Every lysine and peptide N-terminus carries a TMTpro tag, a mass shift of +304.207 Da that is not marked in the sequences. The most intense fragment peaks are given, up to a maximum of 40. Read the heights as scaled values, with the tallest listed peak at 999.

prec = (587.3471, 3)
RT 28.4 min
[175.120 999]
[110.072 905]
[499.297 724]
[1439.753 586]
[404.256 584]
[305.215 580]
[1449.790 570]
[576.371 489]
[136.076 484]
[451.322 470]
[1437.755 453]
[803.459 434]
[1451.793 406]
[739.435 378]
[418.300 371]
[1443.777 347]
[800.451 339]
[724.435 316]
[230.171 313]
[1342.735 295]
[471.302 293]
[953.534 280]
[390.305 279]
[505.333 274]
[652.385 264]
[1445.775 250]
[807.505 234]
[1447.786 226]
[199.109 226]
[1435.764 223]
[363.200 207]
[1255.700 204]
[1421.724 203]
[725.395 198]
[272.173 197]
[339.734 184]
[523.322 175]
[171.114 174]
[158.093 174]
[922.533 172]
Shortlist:
- LSAYVDEAKR - confident
Modified residues: only the fixed ones | Calculated monoisotopic mass: 1759.0125 Da | Precursor error: +3.9 ppm | Explained intensity: 41% | Cleavages seen: 8 of 9 | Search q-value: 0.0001 | Source protein: APOBEC1 complementation factor (A1cf, Q5YD48) | Protein's organism: Mus musculus
Fragment assignments: y1 (175.12), y3++ (339.73), y4 (807.51), y4++ (404.26), y5 (922.53), y8 (1255.70), y9 (1342.74), b1 (418.30), b2 (505.33), b3 (576.37), b4 (739.44), b6 (953.53), y1-NH3 (158.09), a1 (390.31), Imm-Y (136.08), whole tag (305.22)

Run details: Derived from Mus musculus. Conditions of this sample: run type: fraction series; material: liver; fraction: 48. Digested with trypsin. Instrument and fragmentation method: Orbitrap Exploris 480, HCD.